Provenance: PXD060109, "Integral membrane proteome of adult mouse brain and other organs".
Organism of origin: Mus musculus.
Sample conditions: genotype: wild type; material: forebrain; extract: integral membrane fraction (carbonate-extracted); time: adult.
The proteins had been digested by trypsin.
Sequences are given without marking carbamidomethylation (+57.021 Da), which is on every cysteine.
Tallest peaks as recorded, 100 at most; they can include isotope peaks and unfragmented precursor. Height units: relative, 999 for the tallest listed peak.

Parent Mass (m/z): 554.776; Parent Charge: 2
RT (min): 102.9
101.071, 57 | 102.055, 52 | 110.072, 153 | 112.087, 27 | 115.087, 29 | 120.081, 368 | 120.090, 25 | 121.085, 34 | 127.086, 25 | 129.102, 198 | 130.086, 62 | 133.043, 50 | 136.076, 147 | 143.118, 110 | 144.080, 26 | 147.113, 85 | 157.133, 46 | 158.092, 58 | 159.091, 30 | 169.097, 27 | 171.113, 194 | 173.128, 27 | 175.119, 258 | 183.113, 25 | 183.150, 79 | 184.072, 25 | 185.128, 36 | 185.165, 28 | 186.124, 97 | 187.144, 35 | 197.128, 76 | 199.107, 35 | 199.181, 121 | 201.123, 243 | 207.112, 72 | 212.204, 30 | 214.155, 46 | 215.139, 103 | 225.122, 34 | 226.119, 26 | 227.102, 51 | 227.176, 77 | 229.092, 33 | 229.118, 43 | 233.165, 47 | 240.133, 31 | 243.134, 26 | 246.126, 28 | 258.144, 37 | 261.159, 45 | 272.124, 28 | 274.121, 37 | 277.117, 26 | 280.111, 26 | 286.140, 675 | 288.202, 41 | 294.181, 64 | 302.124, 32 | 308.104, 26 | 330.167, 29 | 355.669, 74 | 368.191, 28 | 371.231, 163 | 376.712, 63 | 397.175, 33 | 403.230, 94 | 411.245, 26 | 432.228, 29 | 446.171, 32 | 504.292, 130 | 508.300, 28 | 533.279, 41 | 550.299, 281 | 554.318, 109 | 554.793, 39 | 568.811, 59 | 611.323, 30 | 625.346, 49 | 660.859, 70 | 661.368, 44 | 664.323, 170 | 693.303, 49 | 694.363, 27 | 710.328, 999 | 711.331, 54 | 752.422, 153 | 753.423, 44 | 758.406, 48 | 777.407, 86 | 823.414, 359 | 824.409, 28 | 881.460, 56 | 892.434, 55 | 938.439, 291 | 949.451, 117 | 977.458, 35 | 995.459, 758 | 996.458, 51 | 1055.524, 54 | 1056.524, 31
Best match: LGDICFS[Formyl]LR
Chance of being right: 0.90
Alternative assignments: -
Mods: formylation on S7
Molecular formula: C48H77N13O15S
Calculated monoisotopic mass: 1107.5383 Da
Share of listed intensity explained: 56%
Backbone bonds with an ion: 8 of 8
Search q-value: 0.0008
Precursor neutral mass: 1107.537 Da
Residues whose order the peaks leave open: none
Peak labels: 112.087 [immonium R-NH3], 120.081 [immonium F], 121.085 [immonium F 13C], 133.043 [immonium C(cam)], 143.118 [a2+], 158.092 [y1-NH3+], 171.113 [b2+], 175.119 [y1+], 201.123 [int(DI-CO)], 229.118 [int(DI)], 246.126 [int(IC-CO)], 258.144 [a3+], 274.121 [int(IC)], 280.111 [int(CF-CO)], 286.140 [b3+], 288.202 [y2+], 308.104 [int(CF)], 355.669 [y5++], 403.230 [y3+], 446.171 [int(GDIC)], 550.299 [y4+], 693.303 [y5-NH3+], 710.328 [y5+], 711.331 [y5+ 13C], 823.414 [y6+], 938.439 [y7+], 977.458 [y8-H2O+], 995.459 [y8+], 996.458 [y8+ 13C]